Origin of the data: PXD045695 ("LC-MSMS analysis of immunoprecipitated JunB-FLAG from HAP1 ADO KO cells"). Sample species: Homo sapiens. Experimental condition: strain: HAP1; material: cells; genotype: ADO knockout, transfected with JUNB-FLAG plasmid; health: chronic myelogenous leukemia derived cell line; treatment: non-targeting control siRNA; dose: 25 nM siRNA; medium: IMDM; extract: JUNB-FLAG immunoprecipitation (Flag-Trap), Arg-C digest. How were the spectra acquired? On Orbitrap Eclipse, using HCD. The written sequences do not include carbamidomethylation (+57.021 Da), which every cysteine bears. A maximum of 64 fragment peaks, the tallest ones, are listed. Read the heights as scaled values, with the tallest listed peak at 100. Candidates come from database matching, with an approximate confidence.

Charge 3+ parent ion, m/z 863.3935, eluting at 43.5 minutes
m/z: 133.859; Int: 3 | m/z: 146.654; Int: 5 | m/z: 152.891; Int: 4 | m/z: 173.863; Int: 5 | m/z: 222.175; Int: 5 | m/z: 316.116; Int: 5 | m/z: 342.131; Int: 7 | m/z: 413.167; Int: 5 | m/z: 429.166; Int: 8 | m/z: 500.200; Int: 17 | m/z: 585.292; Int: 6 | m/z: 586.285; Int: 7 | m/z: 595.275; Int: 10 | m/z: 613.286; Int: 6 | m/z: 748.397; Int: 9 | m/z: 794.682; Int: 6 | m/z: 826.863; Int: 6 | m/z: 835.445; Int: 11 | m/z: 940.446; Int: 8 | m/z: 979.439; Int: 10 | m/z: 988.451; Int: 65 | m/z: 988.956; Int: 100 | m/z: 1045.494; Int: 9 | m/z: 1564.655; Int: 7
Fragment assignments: y20^2 isotope = 988.956; y20^2 = 988.451; b5 = 500.200; y7 = 835.445; y20-H2O^2 = 979.439; b6-H2O = 595.275; y6 = 748.397; b4 = 429.166; y15 = 1564.655; internal PDE = 342.131; b6 = 613.286; a6 = 585.292; internal DEA = 316.116; internal PDEA = 413.167
Match: SPDEALPGGLSGCSSGSGHSPYALER (tentative)
Measured neutral mass: 2587.159 Da